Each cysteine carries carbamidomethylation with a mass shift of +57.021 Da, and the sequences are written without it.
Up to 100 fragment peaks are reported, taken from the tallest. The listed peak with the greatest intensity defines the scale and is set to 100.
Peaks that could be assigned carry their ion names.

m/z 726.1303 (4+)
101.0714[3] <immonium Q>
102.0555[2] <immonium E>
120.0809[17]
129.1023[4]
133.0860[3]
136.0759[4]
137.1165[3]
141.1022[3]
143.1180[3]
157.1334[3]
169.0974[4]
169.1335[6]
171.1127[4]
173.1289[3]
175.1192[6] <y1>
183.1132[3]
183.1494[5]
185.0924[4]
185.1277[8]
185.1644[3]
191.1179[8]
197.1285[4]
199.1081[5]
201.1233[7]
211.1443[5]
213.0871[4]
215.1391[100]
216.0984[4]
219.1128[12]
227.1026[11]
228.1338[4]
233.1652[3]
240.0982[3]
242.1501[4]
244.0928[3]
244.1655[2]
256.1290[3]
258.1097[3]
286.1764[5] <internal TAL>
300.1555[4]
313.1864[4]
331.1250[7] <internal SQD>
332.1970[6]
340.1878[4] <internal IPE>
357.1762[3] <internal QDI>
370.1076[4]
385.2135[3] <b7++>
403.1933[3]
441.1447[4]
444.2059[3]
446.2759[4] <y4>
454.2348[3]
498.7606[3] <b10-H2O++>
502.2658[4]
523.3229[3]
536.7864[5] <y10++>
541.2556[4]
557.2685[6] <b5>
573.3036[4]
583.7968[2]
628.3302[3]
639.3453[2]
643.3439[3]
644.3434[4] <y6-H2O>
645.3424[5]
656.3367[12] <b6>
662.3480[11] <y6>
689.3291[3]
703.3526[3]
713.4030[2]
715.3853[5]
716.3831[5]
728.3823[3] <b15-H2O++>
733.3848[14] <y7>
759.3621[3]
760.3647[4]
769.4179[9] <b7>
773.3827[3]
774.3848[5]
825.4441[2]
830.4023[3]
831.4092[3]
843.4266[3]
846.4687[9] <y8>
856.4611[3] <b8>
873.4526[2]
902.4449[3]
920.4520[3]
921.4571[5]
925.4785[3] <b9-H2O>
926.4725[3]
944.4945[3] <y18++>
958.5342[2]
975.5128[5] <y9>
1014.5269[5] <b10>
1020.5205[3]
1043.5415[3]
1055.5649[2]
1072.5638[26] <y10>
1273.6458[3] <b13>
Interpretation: TRSPDVISSASTALSQDIPEIASEALSR (confidence 0.90)
Error: +6.7 ppm
Organism: Homo sapiens
Measured neutral mass: 2900.492 Da

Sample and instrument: The sample was prepared from Homo sapiens. Sample details: material: breast tumour tissue (FFPE) spiked with super-SILAC mix. The digest was prepared with trypsin. The technique used to fragment the peptides was HCD.